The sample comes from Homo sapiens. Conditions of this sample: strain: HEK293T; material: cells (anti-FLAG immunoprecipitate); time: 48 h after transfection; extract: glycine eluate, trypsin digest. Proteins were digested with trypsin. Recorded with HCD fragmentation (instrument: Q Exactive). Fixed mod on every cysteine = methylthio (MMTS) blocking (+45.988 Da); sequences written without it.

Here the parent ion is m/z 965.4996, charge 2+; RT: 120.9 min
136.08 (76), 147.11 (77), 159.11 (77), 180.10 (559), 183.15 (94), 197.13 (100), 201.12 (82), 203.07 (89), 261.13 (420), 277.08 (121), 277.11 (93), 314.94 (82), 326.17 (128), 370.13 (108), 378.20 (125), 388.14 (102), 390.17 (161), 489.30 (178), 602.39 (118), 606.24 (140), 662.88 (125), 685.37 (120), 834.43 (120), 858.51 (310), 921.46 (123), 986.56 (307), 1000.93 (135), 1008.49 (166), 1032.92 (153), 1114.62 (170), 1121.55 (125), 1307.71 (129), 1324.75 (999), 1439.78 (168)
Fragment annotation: 1324.75 is y13, 261.13 is b2, 858.51 is y9, 986.56 is y10, 489.30 is y5, 1114.62 is y11, 1439.78 is y14, 390.17 is b3, 606.24 is b5, 326.17 is b3-CH4SO, 662.88 is y13++, 277.08 is int(M(ox)E), 602.39 is y6, 197.13 is b2-CH4SO, 147.11 is y1
What it could be:
  IM(ox)ETDPLQQGQALASALK (prob. 0.99)
Modifications: oxidation on M2
Precursor error: -1.6 ppm
Cleavages seen: 10 of 17
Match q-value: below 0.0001
Residues the ladder does not order: I1-M2, P6-L7, G10-A12, A14-L17